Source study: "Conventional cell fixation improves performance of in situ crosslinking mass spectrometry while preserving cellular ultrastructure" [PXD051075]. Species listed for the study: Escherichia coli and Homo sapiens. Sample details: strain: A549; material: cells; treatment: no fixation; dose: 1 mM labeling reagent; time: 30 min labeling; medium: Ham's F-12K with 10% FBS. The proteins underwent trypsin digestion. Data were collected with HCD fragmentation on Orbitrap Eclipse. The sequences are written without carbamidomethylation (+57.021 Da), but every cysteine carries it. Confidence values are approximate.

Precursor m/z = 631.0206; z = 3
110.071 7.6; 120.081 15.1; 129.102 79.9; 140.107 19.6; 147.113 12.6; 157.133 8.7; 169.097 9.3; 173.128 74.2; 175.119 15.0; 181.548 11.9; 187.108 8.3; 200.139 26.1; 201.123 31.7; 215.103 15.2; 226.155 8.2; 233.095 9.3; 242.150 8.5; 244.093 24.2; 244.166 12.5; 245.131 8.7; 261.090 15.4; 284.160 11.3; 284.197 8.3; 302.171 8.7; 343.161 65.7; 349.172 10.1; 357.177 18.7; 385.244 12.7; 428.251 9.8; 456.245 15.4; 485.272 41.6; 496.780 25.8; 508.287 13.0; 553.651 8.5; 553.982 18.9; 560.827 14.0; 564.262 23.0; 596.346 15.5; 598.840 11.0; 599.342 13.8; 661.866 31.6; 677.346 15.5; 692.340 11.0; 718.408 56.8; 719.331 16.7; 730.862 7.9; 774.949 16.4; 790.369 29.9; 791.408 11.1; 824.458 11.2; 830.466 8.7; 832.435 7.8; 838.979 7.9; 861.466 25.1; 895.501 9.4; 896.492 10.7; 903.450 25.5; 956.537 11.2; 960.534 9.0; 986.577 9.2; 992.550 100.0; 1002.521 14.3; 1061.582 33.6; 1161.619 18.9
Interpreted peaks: y1 147.113, y5 485.272, y9 824.458, y10 895.501, y11 992.550, y11(2+) 496.780, y12(2+) 560.827, y13(2+) 596.346, y14(2+) 661.866, y15(2+) 718.408, y16(2+) 774.949, y17(2+) 838.979, y18(2+) 896.492, b2 215.103, b3 343.161, b4 456.245, y1-H2O 129.102, y17-NH3(2+) 830.466, a2 187.108, a4 428.251, int. DQI 357.177, int. PAGGPK 508.287
Shortlist:
#1 VDQIIMAKPAGGPKPPSGK, probability 99%
Modified residues: none
Precursor error: +0.1 ppm
Bonds covered: 12 of 18
Neutral mass: 1890.040 Da
Residues whose order the peaks leave open: G11-K14, P15-G18